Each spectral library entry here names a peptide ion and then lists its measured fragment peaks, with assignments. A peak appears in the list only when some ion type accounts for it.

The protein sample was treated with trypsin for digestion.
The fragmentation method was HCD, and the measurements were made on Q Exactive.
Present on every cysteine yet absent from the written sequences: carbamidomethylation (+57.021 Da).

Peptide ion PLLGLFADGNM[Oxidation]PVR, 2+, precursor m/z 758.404
1354.74 : 5 y13-CH4SO
1305.66 : 13 y12
1241.66 : 31 y12-CH4SO
1192.58 : 20 y11
1128.58 : 45 y11-CH4SO
1071.56 : 11 y10-CH4SO
1022.47 : 24 y9
958.47 : 49 y9-CH4SO
875.40 : 23 y8
827.46 : 2 b8
811.40 : 28 y8-CH4SO
804.36 : 12 y7
740.37 : 16 y7-CH4SO
726.40 : 6 parent-CH4SO^2
689.34 : 18 y6
641.40 : 4 b6
625.34 : 34 y6-CH4SO
613.40 : 4 a6
494.33 : 8 b5
466.34 : 19 a5
454.28 : 3 y4-CH4SO
389.22 : 2 internal-GLFA
381.25 : 33 b4
371.24 : 10 y3
354.21 : 4 y3-NH3
353.26 : 8 a4
324.23 : 15 b3
318.18 : 3 internal-GLF
296.23 : 2 a3
284.20 : 10 internal-LLG
227.17 : 2 internal-LL
211.14 : 92 b2
199.18 : 4 internal-LL-CO
183.15 : 100 a2
175.12 : 12 y1
171.11 : 3 internal-LG
143.12 : 2 internal-LG-CO
120.08 : 8 immonium F
Confidence: 0.99

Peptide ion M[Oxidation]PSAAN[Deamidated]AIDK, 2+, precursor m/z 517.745
887.44 : 38 y9
824.37 : 11 b9-CH4SO
790.39 : 61 y8
709.35 : 18 b8-CH4SO
703.36 : 38 y7
632.32 : 46 y6
596.26 : 22 b7-CH4SO
561.29 : 37 y5
525.23 : 20 b6-CH4SO
513.23 : 10 internal-PSAAN[Deamidated]A
508.74 : 10 parent-H2O^2
485.74 : 69 parent-CH4SO^2
446.26 : 49 y4
444.23 : 23 y9^2
375.22 : 24 y3
329.14 : 11 internal-AAN[Deamidated]A
262.14 : 100 y2
258.11 : 15 internal-AAN[Deamidated]
245.09 : 36 b2
244.13 : 14 y2-H2O
217.10 : 16 a2
181.10 : 73 b2-CH4SO
147.11 : 99 y1
130.09 : 52 y1-NH3
129.10 : 88 y1-H2O
Confidence: 0.99

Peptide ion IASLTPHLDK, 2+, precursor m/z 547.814
981.53 : 13 y9
910.50 : 22 y8
710.38 : 8 y6
609.34 : 30 y5
262.14 : 100 y2
254.15 : 8 b3-H2O
244.13 : 19 y2-H2O
185.13 : 19 b2
157.13 : 29 a2
147.11 : 79 y1
130.09 : 44 y1-NH3
129.10 : 63 y1-H2O
110.07 : 14 immonium H
Confidence: 0.99